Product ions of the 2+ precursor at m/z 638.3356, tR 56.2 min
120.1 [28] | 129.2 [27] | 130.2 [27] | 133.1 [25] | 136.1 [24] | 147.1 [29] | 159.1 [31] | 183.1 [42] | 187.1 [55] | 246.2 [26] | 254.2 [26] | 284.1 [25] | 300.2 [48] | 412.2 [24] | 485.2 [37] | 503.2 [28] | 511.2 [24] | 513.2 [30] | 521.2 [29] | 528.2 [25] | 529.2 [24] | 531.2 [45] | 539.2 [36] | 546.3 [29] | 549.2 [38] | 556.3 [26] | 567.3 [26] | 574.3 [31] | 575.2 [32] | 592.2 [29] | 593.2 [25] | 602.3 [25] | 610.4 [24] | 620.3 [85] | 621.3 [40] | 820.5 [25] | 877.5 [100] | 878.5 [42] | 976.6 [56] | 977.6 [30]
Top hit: EGIVGSIMNEVK
Posterior probability: 0.99
Next best: none in contention
Formula: C54H94N14O19S
Calculated mass: 1274.6540 Da
Precursor error: +2.0 ppm
Intensity explained: 49%
Cleavages seen: 8 of 11
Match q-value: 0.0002
Source protein: Dynein heavy chain, putative (Tb11.02.0760, Q386I6)
Taxon: Trypanosoma brucei
Neutral mass: 1274.657 Da
Identified fragments:
129.2 → y1-H2O
130.2 → y1-NH3
147.1 → y1
159.1 → a2
187.1 → b2
246.2 → y2
300.2 → b3
574.3 → y11^2+
602.3 → y5-H2O
620.3 → y5
621.3 → y5 iso1
820.5 → y7
877.5 → y8
878.5 → y8 iso1
976.6 → y9
977.6 → y9 iso1

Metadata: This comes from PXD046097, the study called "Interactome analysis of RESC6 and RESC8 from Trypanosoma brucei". The origin of the sample is Trypanosoma brucei. Experimental condition: strain: procyclic form 29-13; material: mitochondrial extract; extract: streptavidin pulldown of biotinylated proteins; genotype: RESC6-TurboID, RESC14 RNAi. Digestion: trypsin. Instrument: Orbitrap Fusion Lumos, HCD. Expect fragment mass errors of up to 0.5 m/z.